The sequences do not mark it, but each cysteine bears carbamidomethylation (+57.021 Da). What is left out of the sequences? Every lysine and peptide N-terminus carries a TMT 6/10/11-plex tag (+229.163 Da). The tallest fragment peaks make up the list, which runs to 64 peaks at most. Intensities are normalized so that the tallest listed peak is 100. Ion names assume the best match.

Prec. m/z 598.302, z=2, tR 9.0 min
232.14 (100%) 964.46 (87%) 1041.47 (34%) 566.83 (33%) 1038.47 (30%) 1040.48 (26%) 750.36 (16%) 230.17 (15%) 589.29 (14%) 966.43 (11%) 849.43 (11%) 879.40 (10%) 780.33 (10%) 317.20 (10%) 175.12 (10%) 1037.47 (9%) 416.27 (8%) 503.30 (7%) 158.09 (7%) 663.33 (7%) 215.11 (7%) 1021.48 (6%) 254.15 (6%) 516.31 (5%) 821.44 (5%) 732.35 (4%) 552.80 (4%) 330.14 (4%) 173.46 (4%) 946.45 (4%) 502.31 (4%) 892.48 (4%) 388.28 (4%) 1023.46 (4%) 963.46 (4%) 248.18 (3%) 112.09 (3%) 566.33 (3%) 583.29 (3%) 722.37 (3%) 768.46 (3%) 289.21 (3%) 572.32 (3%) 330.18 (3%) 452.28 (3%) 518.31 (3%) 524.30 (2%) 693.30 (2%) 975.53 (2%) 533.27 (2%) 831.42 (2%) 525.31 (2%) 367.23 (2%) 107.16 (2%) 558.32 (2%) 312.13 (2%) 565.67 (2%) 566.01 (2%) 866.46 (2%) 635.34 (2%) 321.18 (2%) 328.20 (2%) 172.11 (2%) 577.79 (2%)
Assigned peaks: Imm-R-NH3 112.09, y1-NH3+ 158.09, y1+ 175.12, y2-NH3+ 215.11, tag ion 230.17, y2+ 232.14, a1+ 289.21, b1+ 317.20, y3-NH3+ 330.14, a2+ 388.28, b2+ 416.27, b3+ 503.30, y5+ 533.27, precursor-H2O++ 589.29, a4+ 635.34, b4+ 663.33, y6+ 693.30, a5+ 722.37, b5-H2O+ 732.35, b5+ 750.36, y7+ 780.33, a6+ 821.44, b6-H2O+ 831.42, b6+ 849.43, y8+ 879.40, b7-H2O+ 946.45, b7+ 964.46, b8+ 1021.48
Proposed peptides:
1) SVSCSVDGR	0.99
Elemental formula: C44[13C]4H83N14[15N]O18S
Calculated mass: 1194.5866 Da
Intensity explained: 61%
Cleavages seen: 8 of 8
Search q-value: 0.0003
Source protein: Peptidyl-prolyl cis-trans isomerase-like 1 (CTHT_0059490, G0SES0)
Location: 126-134
Taxon: Chaetomium thermophilum

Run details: organism=Thermochaetoides thermophila. Recorded for this sample: strain: CGMCC 3.17990; material: mycelium; medium: CCM medium; time: 3 days growth; temperature: 30, 50 and 55 °C mixed in one TMT set; fraction: 13. Enzymatic digestion was performed using trypsin. Which instrument and fragmentation? Q Exactive Plus and HCD.